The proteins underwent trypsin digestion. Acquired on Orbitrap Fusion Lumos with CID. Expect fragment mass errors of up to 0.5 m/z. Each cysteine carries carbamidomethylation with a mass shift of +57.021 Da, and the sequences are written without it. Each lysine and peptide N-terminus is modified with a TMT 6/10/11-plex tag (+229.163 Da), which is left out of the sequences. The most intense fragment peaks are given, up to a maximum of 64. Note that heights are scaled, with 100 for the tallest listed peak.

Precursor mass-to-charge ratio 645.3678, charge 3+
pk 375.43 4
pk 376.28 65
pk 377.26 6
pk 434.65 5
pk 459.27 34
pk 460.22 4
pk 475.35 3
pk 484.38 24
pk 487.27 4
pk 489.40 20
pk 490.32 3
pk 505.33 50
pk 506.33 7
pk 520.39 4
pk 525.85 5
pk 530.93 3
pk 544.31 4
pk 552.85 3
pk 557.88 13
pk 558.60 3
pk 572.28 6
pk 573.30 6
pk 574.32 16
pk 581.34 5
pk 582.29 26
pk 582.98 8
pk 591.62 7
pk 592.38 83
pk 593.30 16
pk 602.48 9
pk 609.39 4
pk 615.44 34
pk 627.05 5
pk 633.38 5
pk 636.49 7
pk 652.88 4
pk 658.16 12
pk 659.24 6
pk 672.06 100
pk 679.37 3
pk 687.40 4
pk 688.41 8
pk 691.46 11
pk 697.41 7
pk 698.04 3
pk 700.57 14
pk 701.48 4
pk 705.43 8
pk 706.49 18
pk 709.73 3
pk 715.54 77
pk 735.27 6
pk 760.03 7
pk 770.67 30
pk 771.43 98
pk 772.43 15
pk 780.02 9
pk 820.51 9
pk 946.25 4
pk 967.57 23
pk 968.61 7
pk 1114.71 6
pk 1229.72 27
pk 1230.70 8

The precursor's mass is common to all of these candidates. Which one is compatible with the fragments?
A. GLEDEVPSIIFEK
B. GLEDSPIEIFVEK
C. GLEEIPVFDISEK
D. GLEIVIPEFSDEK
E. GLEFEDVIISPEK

The answer is C. Count of matched b and y ions: 4 for A, 3 for B, 12 for C, 2 for D and 3 for E.

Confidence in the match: near certain
Peak assignments: 376.28 (y1); 377.26 (y1 isotope); 484.38 (y6++ or b7++); 505.33 (y2); 506.33 (y2 isotope); 557.88 (b8++); 574.32 (y3-H2O); 582.29 (y8++); 592.38 (y3); 593.30 (y3 isotope); 615.44 (b9++); 672.06 (b10++); 687.40 (y4-H2O); 688.41 (y4-NH3); 705.43 (y4); 706.49 (b11-H2O++); 715.54 (b11++); 771.43 (b5); 772.43 (b5 isotope); 780.02 (b12++); 820.51 (y5); 967.57 (y6 or b7); 1114.71 (b8); 1229.72 (b9); 1230.70 (b9 isotope)